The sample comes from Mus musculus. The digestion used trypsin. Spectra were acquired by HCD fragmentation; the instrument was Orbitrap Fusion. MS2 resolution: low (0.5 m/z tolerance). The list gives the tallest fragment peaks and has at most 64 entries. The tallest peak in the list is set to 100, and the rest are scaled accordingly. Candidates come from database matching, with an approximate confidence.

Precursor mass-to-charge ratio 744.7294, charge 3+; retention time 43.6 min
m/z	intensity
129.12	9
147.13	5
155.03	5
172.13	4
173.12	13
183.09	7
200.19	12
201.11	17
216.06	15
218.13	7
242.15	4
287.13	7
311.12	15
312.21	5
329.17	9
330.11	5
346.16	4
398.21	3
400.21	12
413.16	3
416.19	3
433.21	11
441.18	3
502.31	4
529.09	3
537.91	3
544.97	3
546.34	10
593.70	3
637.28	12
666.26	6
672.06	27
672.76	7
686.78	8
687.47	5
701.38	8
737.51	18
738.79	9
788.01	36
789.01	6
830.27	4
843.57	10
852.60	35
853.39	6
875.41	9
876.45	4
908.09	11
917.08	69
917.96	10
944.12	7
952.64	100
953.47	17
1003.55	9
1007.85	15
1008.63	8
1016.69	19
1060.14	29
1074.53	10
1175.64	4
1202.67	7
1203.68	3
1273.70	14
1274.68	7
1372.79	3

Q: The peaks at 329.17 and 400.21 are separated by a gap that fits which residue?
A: With a residue mass of 71.04, alanine (A) matches the gap of 71.04.

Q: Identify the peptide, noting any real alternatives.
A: LSQAEETTVAQAKETVLSQAK, probability 99%

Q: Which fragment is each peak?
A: y1 at 147.13, y2 at 218.13, y3 at 346.16, y4 at 433.21, y5 at 546.34, y8 at 875.41, y9 at 1003.55, y9 2+ at 502.31, y10 at 1074.53, y10 2+ at 537.91, y11 at 1202.67, y12 at 1273.70, y12 2+ at 637.28, y13 at 1372.79, y13 2+ at 686.78, y14 2+ at 737.51, y15 2+ at 788.01, y16 2+ at 852.60, y17 2+ at 917.08, y18 2+ at 952.64, y19 2+ at 1016.69, y20 2+ at 1060.14, b2 at 201.11, b3 at 329.17, b4 at 400.21, y1-H2O at 129.12, y2-H2O at 200.19, y4-NH3 at 416.19, y16-H2O 2+ at 843.57, y17-H2O 2+ at 908.09, b2-H2O at 183.09, b3-H2O at 311.12, a2 at 173.12, prec-H2O 3+ at 738.79, y8 isotope at 876.45, y11 isotope at 1203.68, y12 isotope at 1274.68

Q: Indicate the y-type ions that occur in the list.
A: y1, y2, y3, y4, y5, y8, y9, y10, y11, y12, y13, y14, y15, y16, y17, y18, y19 and y20.

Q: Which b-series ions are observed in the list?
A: b2, b3 and b4.

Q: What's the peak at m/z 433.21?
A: m/z 433.21 is identified as y4, representing the last 4 residues (SQAK), charge 1+.